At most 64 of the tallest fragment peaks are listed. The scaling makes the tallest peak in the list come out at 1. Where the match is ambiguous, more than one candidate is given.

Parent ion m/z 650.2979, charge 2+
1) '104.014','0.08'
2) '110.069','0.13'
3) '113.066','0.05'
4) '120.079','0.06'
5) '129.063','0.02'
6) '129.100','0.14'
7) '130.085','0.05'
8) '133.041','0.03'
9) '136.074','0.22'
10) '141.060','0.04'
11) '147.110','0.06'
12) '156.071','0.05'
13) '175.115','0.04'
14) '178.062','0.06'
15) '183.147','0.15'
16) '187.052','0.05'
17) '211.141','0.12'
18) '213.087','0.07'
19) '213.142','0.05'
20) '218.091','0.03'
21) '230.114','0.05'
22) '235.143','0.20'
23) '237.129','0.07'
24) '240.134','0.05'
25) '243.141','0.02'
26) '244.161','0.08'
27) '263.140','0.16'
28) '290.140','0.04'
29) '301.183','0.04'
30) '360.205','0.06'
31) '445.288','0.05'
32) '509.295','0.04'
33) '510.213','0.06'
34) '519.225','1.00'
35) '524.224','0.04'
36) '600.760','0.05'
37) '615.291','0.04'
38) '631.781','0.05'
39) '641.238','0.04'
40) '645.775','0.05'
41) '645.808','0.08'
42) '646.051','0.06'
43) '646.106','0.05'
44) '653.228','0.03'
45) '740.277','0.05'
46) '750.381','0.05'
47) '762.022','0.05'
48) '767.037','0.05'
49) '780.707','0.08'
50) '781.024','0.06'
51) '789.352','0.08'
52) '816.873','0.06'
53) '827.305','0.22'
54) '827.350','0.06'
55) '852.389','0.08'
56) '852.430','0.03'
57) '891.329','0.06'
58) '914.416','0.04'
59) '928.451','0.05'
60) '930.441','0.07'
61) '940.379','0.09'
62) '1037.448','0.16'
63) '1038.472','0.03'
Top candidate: unassigned
Observed mass: 1298.581 Da

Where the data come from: Protein digestion was performed with trypsin. Precursors were fragmented using HCD.